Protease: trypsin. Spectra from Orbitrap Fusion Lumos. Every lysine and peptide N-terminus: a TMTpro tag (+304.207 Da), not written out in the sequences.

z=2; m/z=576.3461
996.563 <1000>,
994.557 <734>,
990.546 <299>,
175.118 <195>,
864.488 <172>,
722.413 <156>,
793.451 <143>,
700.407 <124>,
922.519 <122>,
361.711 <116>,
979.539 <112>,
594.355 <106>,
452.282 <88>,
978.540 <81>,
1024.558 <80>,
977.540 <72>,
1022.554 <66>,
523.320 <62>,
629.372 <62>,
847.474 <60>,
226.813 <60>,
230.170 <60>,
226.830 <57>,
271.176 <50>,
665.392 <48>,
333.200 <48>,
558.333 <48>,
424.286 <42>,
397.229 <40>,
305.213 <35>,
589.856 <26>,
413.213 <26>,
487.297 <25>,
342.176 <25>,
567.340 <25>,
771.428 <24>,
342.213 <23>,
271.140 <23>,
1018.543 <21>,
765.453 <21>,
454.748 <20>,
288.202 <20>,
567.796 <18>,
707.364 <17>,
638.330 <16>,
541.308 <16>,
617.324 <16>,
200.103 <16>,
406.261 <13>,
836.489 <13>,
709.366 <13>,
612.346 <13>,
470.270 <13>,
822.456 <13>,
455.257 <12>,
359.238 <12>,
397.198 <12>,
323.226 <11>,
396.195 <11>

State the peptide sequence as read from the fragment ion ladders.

The precursor ion (m/z 576.3461, charge 2+) has a neutral mass of 1150.678 Da.

The y series goes from the C-terminus, and its starting value is water plus a proton (19.018):
y1 175.118: +156.100 = R
y2 288.202: +113.084 = L/I
y3 359.238: +71.036 = A
y(n) 487.297: +128.059 = maybe Q, or A + G; order not shown
y(n) 558.333: +71.036 = A
y(n) 629.372: +71.039 = A
y(n) 700.407: +71.035 = A
What is left from the last y ion to MH+: 451.28 = F with the terminal +304.21

b ions: N-terminus first, starting mass one proton (1.007):
b1 452.282: +451.275 = F with the terminal +304.21
b2 523.320: +71.038 = A
b3 594.355: +71.035 = A
b4 665.392: +71.037 = A
b5 722.413: +57.021 = G
b6 793.451: +71.038 = A
b7 864.488: +71.037 = A
Spacing between the final b ion and MH+ minus water: 269.19 = maybe L/I + R; order not shown

Matched to FAAAGAAIR, 1150.678 Da calc. The ladders do not distinguish L from I.

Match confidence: secure
What each peak is: 175.118 is y1, 864.488 is b7, 722.413 is b5, 793.451 is b6, 700.407 is y8, 594.355 is b3, 452.282 is b1, 523.320 is b2, 629.372 is y7, 271.176 is y2-NH3, 665.392 is b4, 558.333 is y6, 424.286 is a1, 305.213 is tag ion, 487.297 is y5, 567.340 is p-H2O++, 342.213 is y3-NH3, 271.140 is internal AAAG, 765.453 is a6, 288.202 is y2, 541.308 is y6-NH3, 200.103 is internal AAG, 836.489 is a7, 612.346 is y7-NH3, 470.270 is y5-NH3, 359.238 is y3